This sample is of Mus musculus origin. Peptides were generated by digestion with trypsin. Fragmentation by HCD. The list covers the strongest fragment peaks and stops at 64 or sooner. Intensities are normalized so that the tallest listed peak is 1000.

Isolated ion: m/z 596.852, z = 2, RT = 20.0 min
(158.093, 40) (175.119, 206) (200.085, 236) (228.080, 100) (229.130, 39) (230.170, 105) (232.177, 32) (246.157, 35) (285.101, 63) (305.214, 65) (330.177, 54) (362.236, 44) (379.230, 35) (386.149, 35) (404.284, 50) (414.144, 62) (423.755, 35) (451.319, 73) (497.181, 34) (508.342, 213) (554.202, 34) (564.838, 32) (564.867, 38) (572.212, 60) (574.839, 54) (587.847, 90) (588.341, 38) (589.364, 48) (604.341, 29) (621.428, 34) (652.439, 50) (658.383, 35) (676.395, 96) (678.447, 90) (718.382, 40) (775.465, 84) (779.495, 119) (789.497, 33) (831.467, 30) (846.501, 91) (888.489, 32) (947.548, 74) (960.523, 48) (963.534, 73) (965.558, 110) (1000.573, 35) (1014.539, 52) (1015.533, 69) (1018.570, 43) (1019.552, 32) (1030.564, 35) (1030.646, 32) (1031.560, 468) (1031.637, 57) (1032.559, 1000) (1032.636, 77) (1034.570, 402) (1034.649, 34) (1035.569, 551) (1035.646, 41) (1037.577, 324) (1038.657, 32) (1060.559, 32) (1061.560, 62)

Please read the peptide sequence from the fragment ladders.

The neutral mass calculated from the precursor m/z 596.852 and charge 2+ is 1191.689 Da.

y ladder, read from the C-terminal end, beginning with water plus a proton (19.018):
y1 175.119: +156.101 = R
y2 246.157: +71.038 = A
y(n) 604.341: +358.184 = residues not identified by this step
y(n) 718.382: +114.041 = N
y(n) 831.467: +113.085 = L/I
The whole peptide (MH+) lies 361.23 above the last y ion, matching G with the terminal +304.21

b series, N-terminal residue first, counted from a proton (1.007):
b1 362.236: +361.229 = G with the terminal +304.21
b3 589.364: +227.128 = possibly A + R, or L/I + N, or Q + V (order not shown)
b4 676.395: +87.031 = S
b5 775.465: +99.070 = V
b6 846.501: +71.036 = A
b7 947.548: +101.047 = T
From the last b ion to the whole peptide (MH+ - H2O): 227.14 = possibly A + R, or L/I + N, or Q + V (order not shown)

Calculated mass 1191.690 Da; matched peptide (+304.21)-GLNSVATAR. The masses do not tell L from I, so that choice is not read from the ladders.

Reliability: 99%
Peak labels: y1 at 175.119; y2 at 246.157; y6 at 604.341; y7 at 718.382; y8 at 831.467; b1 at 362.236; b3 at 589.364; b4 at 676.395; b5 at 775.465; b6 at 846.501; b7 at 947.548; y1-NH3 at 158.093; y2-NH3 at 229.130; y3-NH3 at 330.177; b4-H2O at 658.383; b8-H2O at 1000.573; prec-H2O 2+ at 587.847; prec-NH3 2+ at 588.341; whole tag at 305.214